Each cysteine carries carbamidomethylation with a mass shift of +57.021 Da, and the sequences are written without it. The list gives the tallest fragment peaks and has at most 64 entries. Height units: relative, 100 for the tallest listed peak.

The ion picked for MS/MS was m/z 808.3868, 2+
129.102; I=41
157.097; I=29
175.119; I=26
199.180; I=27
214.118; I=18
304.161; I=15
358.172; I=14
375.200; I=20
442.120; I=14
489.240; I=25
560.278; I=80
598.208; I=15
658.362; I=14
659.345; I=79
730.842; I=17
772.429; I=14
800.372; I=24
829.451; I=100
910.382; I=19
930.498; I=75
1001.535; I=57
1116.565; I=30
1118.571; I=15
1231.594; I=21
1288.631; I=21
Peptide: GVGNGN(deam)DATGLVANAQ(deam)R - more likely than not; or GVGN(deam)GNDATGLVANAQ(deam)R - less likely
Too few site-determining ions to place the modification firmly.
Neutral mass: 1614.759 Da
Annotation, assuming the first: a2+ 129.10, b2+ 157.10, y1+ 175.12, b3+ 214.12, y2+ 304.16, y3-NH3+ 358.17, y3+ 375.20, y4+ 489.24, y5+ 560.28, b7-NH3+ 598.21, y6+ 659.35, y7+ 772.43, y8+ 829.45, y9+ 930.50, y10+ 1001.54, y11+ 1116.57, y12+ 1231.59

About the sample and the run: Recorded for this sample: material: biological traces on historical clothing; extract: SDS-PAGE single band, trypsin digest. The peptides result from digestion with trypsin. The mass spectrometer was Orbitrap Astral.